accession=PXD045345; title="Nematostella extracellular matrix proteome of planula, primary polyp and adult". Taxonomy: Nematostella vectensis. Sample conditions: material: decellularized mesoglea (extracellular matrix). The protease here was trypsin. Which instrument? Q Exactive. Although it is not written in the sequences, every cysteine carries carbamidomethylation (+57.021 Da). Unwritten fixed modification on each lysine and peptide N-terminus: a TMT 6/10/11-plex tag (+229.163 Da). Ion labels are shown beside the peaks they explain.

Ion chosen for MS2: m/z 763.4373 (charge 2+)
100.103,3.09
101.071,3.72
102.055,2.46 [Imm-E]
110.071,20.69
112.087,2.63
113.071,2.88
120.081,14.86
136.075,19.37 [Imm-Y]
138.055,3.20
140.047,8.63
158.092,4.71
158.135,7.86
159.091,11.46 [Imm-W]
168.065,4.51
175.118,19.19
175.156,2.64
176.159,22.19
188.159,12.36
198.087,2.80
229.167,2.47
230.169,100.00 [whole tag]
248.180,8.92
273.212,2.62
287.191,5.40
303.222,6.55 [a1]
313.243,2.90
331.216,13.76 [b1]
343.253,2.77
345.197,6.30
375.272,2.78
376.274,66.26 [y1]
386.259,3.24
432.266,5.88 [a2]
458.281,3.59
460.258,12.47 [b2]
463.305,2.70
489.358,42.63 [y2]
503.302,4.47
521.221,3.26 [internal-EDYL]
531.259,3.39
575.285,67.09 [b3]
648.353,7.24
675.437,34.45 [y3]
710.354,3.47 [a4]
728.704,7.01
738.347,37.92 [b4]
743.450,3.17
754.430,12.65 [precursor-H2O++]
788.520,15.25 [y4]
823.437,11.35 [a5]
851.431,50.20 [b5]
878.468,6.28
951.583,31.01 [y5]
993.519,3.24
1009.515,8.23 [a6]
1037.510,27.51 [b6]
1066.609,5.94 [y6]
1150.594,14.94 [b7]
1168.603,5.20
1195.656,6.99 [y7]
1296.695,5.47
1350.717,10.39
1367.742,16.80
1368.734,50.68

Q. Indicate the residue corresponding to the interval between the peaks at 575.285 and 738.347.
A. Taking the difference yields 163.062, in agreement with tyrosine (Y), residue mass 163.063.

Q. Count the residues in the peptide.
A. Residues: 8.

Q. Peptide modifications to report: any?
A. No modification to report.

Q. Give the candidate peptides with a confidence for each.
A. TEDYLWLK, 99%